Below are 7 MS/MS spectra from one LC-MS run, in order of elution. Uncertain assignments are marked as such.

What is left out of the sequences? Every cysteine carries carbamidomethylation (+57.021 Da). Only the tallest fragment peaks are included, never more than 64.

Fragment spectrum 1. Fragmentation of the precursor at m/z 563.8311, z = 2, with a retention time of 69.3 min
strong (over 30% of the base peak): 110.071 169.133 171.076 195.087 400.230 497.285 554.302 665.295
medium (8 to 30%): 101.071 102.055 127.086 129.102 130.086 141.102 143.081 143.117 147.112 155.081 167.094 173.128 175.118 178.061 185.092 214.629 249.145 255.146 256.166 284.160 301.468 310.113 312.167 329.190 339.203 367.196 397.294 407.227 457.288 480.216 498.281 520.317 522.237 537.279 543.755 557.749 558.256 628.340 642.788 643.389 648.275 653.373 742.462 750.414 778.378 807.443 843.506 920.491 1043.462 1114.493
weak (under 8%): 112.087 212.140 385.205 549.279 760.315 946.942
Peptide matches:
* [Acetyl]-AAVTVSVPGRK - 90%
Modifications: acetylation on the N-terminus | Intensity explained: 16% | Backbone bonds with an ion: 6 of 10 | Precursor neutral mass: 1125.648 Da
Fragment assignments:
imm(R-17): 112.087
y1-18: 129.102
y1-17: 130.086
y1: 147.112
b2: 185.092
a3: 256.166
b3: 284.160
b4-18: 367.196
b4: 385.205
y4: 457.288
y6: 643.389
y7: 742.462
y8: 843.506

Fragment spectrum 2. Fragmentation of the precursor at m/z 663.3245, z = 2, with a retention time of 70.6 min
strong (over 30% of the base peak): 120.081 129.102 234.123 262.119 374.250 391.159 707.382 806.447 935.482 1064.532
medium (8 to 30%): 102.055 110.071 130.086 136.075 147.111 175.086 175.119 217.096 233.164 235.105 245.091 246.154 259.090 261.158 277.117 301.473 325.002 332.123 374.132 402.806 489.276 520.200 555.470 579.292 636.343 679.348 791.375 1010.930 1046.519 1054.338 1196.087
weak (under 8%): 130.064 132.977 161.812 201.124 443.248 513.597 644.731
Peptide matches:
* NFEEVAFDARK - 99%
Modifications: none | Intensity explained: 70% | Backbone bonds with an ion: 8 of 10 | Precursor neutral mass: 1324.634 Da
Fragment assignments:
imm(E): 102.055
imm(F): 120.081
y1-18: 129.102
y1-17: 130.086
y1: 147.111
a2: 234.123
b2-17: 245.091
int(EE): 259.090
b2: 262.119
int(FE): 277.117
b3-17: 374.132
y3: 374.250
b3: 391.159
y4: 489.276
b4: 520.200
y5: 636.343
y6: 707.382
y7: 806.447
y8: 935.482
y9-18: 1046.519
y9: 1064.532

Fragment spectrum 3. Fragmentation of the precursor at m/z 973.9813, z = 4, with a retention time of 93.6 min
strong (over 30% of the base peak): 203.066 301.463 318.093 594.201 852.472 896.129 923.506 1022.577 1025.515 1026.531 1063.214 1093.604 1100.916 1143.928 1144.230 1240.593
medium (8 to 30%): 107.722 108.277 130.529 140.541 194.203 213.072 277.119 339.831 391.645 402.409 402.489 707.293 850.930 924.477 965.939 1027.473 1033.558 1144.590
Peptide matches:
* SDDFELLCLDGTRKPVTEAQNCHLAVAPSHAVVSR - 60%
Precursor neutral mass: 3891.896 Da
Fragment assignments:
b2: 203.066
b3: 318.093
b5: 594.201
b6: 707.293
y8: 852.472
y9: 923.506
y10: 1022.577
y11: 1093.604

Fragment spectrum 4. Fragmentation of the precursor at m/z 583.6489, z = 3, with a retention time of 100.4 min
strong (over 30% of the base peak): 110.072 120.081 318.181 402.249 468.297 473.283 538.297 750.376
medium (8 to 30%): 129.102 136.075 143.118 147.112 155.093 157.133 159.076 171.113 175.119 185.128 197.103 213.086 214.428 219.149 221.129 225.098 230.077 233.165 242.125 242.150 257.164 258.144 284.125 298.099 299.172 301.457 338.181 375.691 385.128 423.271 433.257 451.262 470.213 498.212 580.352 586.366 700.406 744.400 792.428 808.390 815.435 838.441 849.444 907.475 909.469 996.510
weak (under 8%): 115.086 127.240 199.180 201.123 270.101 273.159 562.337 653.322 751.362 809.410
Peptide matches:
* LAGLGPAPDAADGGLAGAVR - 99%
Modifications: none | Intensity explained: 25% | Backbone bonds with an ion: 10 of 19 | Precursor neutral mass: 1747.925 Da
Fragment assignments:
a2: 157.133
y1: 175.119
b2: 185.128
int(DGG): 230.077
b3: 242.150
y2-17: 257.164
int(APD): 284.125
int(AGLG): 299.172
y4: 402.249
y5: 473.283
b7-18: 562.337
b7: 580.352
y6: 586.366
y8: 700.406
b9: 792.428
y19-18^2: 809.410
y9: 815.435

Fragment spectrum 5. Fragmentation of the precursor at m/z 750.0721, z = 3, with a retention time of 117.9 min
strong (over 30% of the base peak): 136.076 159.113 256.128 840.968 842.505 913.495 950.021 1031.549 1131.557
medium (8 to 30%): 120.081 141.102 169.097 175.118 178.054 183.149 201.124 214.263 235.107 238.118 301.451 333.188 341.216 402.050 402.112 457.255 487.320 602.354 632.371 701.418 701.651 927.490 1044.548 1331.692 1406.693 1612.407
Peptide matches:
* SVYAFSARPLAGGEPISLGSLR - 90%
Modifications: none | Intensity explained: 36% | Backbone bonds with an ion: 6 of 21 | Precursor neutral mass: 2247.194 Da
Fragment assignments:
imm(F): 120.081
imm(Y): 136.076
a2: 159.113
b2-18: 169.097
y1: 175.118
y6: 632.371
y17^2: 840.968
y8: 842.505
y19^2: 950.021
y20^2: 1031.549
b14: 1406.693

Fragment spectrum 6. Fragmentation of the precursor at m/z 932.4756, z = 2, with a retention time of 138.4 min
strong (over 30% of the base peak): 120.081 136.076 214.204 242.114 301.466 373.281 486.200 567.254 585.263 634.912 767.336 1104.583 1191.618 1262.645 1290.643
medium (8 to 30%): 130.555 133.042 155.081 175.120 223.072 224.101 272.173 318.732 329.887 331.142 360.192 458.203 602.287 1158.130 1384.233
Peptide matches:
* GPSFNVASPESDFGVLLK - 90%
Modifications: none | Intensity explained: 46% | Backbone bonds with an ion: 6 of 17 | Precursor neutral mass: 1862.937 Da
Fragment assignments:
imm(F): 120.081
b2: 155.081
b3-18: 224.101
b3: 242.114
y3: 373.281
b5-17: 486.200
b6-17: 585.263
b6: 602.287
y10: 1104.583
y11: 1191.618
y12: 1262.645

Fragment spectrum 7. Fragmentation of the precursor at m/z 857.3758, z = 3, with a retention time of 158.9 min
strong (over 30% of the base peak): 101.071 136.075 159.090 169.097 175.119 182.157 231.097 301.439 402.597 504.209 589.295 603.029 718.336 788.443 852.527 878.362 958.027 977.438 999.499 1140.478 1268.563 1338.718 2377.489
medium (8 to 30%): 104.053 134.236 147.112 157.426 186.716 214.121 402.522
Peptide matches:
* EEPGAYDWSPAVQYVCELEGDR - 90%
Modifications: only the fixed ones | Intensity explained: 47% | Backbone bonds with an ion: 6 of 21 | Precursor neutral mass: 2569.106 Da
Fragment assignments:
imm(Q): 101.071
imm(Y): 136.075
imm(W): 159.090
int(PA): 169.097
y1: 175.119
a2: 231.097
int(PGAYD): 504.209
y5: 589.295
y6: 718.336
y7: 878.362
y8: 977.438
y10: 1268.563

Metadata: Source species: Sus scrofa domesticus. Proteolysis: trypsin. Run on Q Exactive HF, fragmented with HCD.